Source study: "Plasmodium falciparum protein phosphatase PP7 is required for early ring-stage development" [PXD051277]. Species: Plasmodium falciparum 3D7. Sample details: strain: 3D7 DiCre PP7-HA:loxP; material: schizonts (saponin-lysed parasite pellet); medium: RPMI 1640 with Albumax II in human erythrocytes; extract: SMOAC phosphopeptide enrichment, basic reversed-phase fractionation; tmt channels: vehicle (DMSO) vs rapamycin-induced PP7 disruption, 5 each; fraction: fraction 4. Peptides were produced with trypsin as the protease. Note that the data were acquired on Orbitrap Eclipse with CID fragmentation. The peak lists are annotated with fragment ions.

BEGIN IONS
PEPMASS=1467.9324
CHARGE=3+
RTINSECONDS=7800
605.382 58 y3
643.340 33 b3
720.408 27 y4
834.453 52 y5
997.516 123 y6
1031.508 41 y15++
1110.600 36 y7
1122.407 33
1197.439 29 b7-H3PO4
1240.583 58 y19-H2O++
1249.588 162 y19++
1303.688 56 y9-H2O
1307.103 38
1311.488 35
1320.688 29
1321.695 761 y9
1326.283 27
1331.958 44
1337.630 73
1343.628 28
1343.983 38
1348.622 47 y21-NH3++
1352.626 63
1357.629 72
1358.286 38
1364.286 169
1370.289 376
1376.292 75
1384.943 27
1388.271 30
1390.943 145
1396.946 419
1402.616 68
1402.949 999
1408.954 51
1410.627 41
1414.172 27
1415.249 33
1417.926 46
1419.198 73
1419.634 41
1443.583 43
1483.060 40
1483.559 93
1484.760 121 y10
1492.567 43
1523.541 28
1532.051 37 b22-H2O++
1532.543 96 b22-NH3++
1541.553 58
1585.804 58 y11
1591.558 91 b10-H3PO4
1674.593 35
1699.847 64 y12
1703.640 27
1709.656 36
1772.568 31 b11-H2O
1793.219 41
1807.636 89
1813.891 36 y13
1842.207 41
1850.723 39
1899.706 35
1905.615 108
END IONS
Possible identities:
#1 [+229.1629]-EFHS[+79.9663]S[+79.9663]HT[+79.9663]NS[+79.9663]ITNGYTDTFNNTYPNIYNDQTK[+229.1629] (55%)
#2 [+229.1629]-EFHS[+79.9663]S[+79.9663]HT[+79.9663]NSITNGYT[+79.9663]DTFNNTYPNIYNDQTK[+229.1629] (5%)
#3 [+229.1629]-EFHS[+79.9663]S[+79.9663]HT[+79.9663]NSIT[+79.9663]NGYTDTFNNTYPNIYNDQTK[+229.1629] (5%)